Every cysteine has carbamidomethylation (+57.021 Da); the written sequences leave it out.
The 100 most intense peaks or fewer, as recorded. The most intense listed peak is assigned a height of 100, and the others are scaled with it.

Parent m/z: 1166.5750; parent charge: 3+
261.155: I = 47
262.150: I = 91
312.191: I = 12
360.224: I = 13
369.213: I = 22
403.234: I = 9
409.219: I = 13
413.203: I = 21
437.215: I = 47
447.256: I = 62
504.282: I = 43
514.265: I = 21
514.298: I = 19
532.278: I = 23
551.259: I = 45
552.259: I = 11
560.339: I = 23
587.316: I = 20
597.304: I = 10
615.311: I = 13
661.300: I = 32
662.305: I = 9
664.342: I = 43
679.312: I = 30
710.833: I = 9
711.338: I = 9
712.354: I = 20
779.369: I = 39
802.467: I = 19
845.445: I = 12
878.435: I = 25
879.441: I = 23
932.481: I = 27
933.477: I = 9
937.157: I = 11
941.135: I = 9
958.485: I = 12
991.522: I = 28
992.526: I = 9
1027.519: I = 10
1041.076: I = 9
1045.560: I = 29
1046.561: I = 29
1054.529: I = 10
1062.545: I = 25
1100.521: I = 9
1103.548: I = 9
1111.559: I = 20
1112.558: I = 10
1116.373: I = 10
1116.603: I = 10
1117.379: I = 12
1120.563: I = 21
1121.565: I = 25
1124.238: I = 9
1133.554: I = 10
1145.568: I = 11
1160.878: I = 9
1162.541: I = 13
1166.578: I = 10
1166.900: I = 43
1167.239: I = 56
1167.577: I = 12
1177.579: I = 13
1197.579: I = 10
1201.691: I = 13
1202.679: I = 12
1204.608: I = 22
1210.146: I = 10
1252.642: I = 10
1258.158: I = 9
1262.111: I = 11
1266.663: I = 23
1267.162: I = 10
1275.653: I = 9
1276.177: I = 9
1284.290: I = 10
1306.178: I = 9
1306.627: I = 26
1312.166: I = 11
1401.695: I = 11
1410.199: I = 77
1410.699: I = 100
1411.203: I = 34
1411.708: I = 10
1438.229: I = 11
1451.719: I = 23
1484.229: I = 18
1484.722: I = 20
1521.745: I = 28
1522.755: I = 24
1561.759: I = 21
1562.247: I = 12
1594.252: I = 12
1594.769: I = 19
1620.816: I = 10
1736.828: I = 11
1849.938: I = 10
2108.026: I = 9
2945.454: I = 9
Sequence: TPIGYM(ox)PTVDAIDTTGLDVSKEDMEELLSVNK
Estimated confidence: near certain
PTMs: oxidation on M6 | Chemical formula: C150H245N35O56S2 | Monoisotopic mass: 3496.6841 Da | Precursor error: +5.5 ppm | Intensity explained: 38% | Bonds covered: 16 of 31 | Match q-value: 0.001 | Taxon: Acetivibrio thermocellus | Observed mass: 3496.703 Da | Stretches of unproven order: T1-I3, P7-A11, I12-D13, T14-D18, S20-K21, M24-E25, E26-L27, N31-K32
Peaks accounted for: y(2) at 261.155, y(3) at 360.224, y(4) at 447.256, y(5) at 560.339, y(7) at 802.467, y(9) at 1062.545, y(10) at 1177.579, y(11) at 1306.627, y(13) at 1521.745, y(14) at 1620.816, y(19) at 2108.026, y(19)^2+ at 1054.529, y(26)^2+ at 1410.199, b(3) at 312.191, b(4) at 369.213, b(5) at 532.278, b(6) at 679.312, b(11) at 1162.541, y(26)-NH3^2+ at 1401.695, b(5)-H2O at 514.265, b(6)-CH4SO at 615.311, b(6)-H2O at 661.300, a(5) at 504.282, int PTVD at 413.203, b(6)-H2O isotope at 662.305, y(26)^2+ isotope at 1410.699, y(26)^2+ 2nd isotope at 1411.203, y(26)^2+ 3rd isotope at 1411.708, y(13) isotope at 1522.755

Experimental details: The sample: organism: SEM1b microbial consortium (Ruminiclostridium thermocellum, Coprothermobacter proteolyticus, Methanothermobacter thermautotrophicus and others); material: cells from culture; medium: spruce cellulose medium; time: 13 h. Digestion was done with trypsin. Fragmentation by HCD; spectra measured on Q Exactive.